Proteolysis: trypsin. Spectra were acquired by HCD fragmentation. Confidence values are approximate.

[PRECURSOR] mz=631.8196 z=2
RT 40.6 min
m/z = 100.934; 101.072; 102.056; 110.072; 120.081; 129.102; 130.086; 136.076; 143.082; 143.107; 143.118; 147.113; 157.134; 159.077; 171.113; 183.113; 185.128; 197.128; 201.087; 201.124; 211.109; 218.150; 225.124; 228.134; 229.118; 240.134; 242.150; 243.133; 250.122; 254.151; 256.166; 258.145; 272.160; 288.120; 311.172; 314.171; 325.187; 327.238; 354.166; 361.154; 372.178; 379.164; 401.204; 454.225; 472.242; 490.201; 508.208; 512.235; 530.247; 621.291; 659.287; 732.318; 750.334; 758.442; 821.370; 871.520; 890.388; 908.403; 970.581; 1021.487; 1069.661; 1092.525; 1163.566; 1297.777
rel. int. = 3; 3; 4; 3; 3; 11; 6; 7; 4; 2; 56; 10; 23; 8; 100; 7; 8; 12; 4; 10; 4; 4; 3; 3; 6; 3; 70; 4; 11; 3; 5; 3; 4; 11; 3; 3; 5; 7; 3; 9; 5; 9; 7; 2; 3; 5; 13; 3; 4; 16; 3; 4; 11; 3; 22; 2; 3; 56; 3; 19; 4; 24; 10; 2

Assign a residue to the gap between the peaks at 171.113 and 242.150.
Measured gap 71.037 versus residue mass 71.037: a match to alanine (A).

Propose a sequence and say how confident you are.
VAALSAELEECK (0.99)

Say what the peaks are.
Imm-E at 102.056 | y1-H2O at 129.102 | y1-NH3 at 130.086 | int(AA) at 143.082 | a2 at 143.118 | y1 at 147.113 | int(AL-CO) at 157.134 | int(SA) at 159.077 | b2 at 171.113 | int(LS-H2O) at 183.113 | int(AL) at 185.128 | int(AE) at 201.087 | int(LS) at 201.124 | int(EL-H2O) at 225.124 | b3 at 242.150 | int(EL) at 243.133 | y2 at 250.122 | int(ALS-H2O) at 254.151 | int(AAL) at 256.166 | int(ALS) at 272.160 | int(SAE) at 288.120 | int(AEL) at 314.171 | int(ELE-H2O) at 354.166 | y3-H2O at 361.154 | int(ELE) at 372.178 | y3 at 379.164 | int(LSAE) at 401.204 | y4-H2O at 490.201 | y4 at 508.208 | y5 at 621.291 | y6-H2O at 732.318 | y6 at 750.334 | y7 at 821.370 | y8-H2O at 890.388 | y8 at 908.403 | y9 at 1021.487 | y10 at 1092.525 | y11 at 1163.566